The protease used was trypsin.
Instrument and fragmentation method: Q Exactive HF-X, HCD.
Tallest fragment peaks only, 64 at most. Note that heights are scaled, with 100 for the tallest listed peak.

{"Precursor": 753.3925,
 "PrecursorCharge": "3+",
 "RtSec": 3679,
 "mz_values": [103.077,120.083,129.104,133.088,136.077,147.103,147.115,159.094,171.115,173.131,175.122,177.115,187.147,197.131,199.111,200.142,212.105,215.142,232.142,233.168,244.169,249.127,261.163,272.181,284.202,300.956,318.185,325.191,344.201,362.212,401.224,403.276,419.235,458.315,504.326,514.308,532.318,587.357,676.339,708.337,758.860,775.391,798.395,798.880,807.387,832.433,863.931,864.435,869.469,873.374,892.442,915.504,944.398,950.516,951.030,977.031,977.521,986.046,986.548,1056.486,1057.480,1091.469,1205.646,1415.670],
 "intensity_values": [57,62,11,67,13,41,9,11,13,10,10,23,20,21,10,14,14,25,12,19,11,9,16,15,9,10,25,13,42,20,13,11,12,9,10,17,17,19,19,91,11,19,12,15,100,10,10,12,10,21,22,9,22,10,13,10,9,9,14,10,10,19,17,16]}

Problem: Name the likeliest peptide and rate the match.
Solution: ITFLGLPTPNLFAGGENM[Oxidation]HGR
Estimated confidence: 99%

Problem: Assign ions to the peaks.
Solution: [(807.387, "y15(2+)"), (708.337, "y13(2+)"), (120.083, "F immonium"), (344.201, "b3-H2O"), (318.185, "int(FLG)"), (215.142, "b2"), (892.442, "y17(2+)"), (197.131, "b2-H2O"), (873.374, "y8"), (187.147, "a2"), (362.212, "b3"), (233.168, "int(FL-CO)"), (775.391, "y15-CH4SO(2+)"), (676.339, "y13-CH4SO(2+)"), (514.308, "b5-H2O"), (532.318, "b5"), (1415.670, "y13"), (261.163, "int(FL)"), (798.880, "y15-NH3(2+)"), (212.105, "int(PN)"), (325.191, "int(PNL)"), (171.115, "int(LG)"), (232.142, "y2"), (419.235, "int(TFLG)"), (864.435, "y16(2+) iso1"), (758.860, "y14(2+)"), (175.122, "y1"), (199.111, "int(PT)"), (504.326, "a5"), (863.931, "y16(2+)"), (249.127, "int(TF)"), (284.202, "int(LGL)")]

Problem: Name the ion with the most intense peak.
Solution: The peak at m/z 807.387 comes from y15(2+), that is, the last 15 residues (PTPNLFAGGENMHGR), charge 2+.